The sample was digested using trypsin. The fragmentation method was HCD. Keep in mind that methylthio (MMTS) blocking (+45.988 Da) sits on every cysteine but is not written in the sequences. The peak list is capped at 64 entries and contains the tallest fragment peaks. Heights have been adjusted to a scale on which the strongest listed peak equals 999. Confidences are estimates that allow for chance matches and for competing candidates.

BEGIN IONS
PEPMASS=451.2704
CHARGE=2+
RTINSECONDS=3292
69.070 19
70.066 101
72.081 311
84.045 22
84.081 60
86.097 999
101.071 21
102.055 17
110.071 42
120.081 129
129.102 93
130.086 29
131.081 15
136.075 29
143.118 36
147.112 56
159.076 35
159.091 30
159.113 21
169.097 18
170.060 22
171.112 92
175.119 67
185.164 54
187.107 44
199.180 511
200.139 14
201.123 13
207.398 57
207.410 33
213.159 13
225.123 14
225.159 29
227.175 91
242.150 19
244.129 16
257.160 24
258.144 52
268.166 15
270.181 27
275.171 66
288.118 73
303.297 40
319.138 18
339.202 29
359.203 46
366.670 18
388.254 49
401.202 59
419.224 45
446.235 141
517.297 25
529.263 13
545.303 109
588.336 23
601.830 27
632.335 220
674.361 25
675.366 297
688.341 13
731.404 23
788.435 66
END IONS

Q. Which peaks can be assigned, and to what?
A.
Imm-E-H2O 84.05
Imm-K-NH3 84.08
Imm-L/I 86.10
Imm-Q 101.07
Imm-E 102.06
y1-H2O 129.10
y1-NH3 130.09
internal-SA-CO 131.08
y1 147.11
internal-SA 159.08
a2 199.18
internal-IS 201.12
b2 227.18
internal-LQ 242.15
y2-H2O 257.16
y2-NH3 258.14
y2 275.17
internal-SAE 288.12
y3 388.25
internal-ISAE 401.20
y4 517.30
y5 588.34
y6 675.37

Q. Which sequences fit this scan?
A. IISAELQK
Estimated probability: 99%
Other contenders: none
Another precursor seems to contribute: LGVSVSPSR, charge 2, m/z 451.25; its peaks: b2 171.11, y1 175.12, b3 270.18, y3 359.20, y4 446.24, y5 545.30, y6 632.34, y7 731.40